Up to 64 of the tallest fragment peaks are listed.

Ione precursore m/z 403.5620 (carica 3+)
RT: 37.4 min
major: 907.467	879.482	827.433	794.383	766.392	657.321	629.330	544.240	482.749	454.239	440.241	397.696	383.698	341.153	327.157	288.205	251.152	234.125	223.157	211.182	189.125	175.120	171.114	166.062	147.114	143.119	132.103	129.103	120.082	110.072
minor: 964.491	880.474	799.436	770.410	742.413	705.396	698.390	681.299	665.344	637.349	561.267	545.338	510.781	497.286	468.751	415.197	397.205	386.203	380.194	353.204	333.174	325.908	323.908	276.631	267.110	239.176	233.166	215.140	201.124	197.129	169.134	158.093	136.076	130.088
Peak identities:
132.10 → y1
189.13 → y2
251.15 → b2
380.19 → b3
665.34 → b5
333.17 → b5^2
794.38 → b6
397.70 → b6^2
907.47 → b7
454.24 → b7^2
510.78 → b8^2
171.11 → y2-H2O
223.16 → a2
637.35 → a5
766.39 → a6
879.48 → a7
415.20 → internal EER
544.24 → internal EERE
110.07 → imm H
880.47 → a7 M+1
Peptide call: IHEEREILGL (99%)
Mods: none
Error: +6.7 ppm
Intensity explained: 41%
Cleavages seen: 7 of 9
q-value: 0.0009
Neutral mass: 1207.664 Da
Peptide ends: one end was not made by the enzyme
Stretches of unproven order: I1-H2, E4-R5

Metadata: Recorded for this sample: run type: standard; material: synthetic tryptic peptide pool. How were the spectra acquired? On Orbitrap Fusion ETD, using HCD. The sample consists of synthetic peptides.